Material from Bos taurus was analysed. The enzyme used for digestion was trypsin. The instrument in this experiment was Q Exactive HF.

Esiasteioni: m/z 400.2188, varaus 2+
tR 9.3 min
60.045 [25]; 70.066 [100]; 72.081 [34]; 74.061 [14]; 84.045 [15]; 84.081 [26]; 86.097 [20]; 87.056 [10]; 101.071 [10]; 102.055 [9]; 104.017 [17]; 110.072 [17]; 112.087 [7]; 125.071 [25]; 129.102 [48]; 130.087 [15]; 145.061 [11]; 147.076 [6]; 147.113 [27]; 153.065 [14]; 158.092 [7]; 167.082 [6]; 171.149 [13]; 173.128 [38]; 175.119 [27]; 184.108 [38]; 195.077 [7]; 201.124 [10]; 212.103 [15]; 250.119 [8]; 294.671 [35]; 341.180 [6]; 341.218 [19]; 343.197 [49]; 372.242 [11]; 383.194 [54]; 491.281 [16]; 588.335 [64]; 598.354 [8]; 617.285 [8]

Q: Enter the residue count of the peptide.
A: Residue count: 8.

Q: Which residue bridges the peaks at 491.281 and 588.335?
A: That is a gap of 97.054, so it matches proline (P) (residue mass 97.053).

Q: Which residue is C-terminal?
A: The residue is lysine (K).

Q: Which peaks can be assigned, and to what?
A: 147.113 [y1 +K] | 491.281 [y5] | 588.335 [y6 +P] | 294.671 [y6^2+] | 343.197 [y7^2+ +P] | 212.103 [b2 +NP] | 129.102 [y1-18] | 130.087 [y1-17] | 195.077 [b2-17] | 87.056 [a1] | 184.108 [a2] | 341.180 [int(PATA)] | 70.066 [immonium P] | 74.061 [immonium T] | 84.081 [immonium K-17]

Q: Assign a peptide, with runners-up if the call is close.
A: NPPATATK
How sure: 0.99
Could also be: none